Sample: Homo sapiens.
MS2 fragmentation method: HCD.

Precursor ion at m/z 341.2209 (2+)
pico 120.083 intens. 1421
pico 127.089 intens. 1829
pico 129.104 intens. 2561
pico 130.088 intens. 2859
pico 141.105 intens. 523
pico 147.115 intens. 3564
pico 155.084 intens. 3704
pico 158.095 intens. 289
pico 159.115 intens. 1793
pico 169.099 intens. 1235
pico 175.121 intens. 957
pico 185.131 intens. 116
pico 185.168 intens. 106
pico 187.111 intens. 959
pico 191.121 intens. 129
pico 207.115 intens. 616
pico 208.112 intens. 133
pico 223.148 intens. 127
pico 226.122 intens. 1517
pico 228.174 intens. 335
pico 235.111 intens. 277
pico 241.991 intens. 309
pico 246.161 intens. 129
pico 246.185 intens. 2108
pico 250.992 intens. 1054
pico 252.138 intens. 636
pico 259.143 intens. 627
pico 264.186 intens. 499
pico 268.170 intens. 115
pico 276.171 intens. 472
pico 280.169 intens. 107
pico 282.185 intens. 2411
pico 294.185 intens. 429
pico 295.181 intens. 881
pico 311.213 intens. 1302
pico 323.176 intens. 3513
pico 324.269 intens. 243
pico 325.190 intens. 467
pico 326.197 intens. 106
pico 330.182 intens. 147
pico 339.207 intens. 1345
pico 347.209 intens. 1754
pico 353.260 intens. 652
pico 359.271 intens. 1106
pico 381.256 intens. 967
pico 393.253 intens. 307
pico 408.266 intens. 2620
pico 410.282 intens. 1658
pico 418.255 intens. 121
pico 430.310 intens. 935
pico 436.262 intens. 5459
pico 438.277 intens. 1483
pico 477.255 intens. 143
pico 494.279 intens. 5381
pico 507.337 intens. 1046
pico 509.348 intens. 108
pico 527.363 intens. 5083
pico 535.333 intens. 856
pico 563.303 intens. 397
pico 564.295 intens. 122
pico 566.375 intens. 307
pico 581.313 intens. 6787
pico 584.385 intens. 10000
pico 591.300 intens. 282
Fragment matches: y1 +K = 147.115; y2 +V = 246.185; y3 +L = 359.271; y4 +A = 430.310; y5 +P = 527.363; y5(2+) = 264.186; y6 +G = 584.385; b2 +PG = 155.084; b3 +P = 252.138; b4 +A = 323.176; b5 +L = 436.262; b6 +V = 535.333; y1-H2O = 129.104; y1-NH3 = 130.088; y2-H2O = 228.174; b5-H2O = 418.255; a2 = 127.089; a4 = 295.181; a5 = 408.266; a6 = 507.337; int PA-CO = 141.105; int PA = 169.099; int AL = 185.131; int GPA = 226.122; int PAL = 282.185; int GPAL = 339.207; int PALV = 381.256
Proposed peptide: PGPALVK [0.99]
Modifications: none
Monoisotopic mass: 680.4221 Da
Error: +7.5 ppm
Share of listed intensity explained: 65%
Cleavages seen: 6 of 6
Order not shown by the fragments: none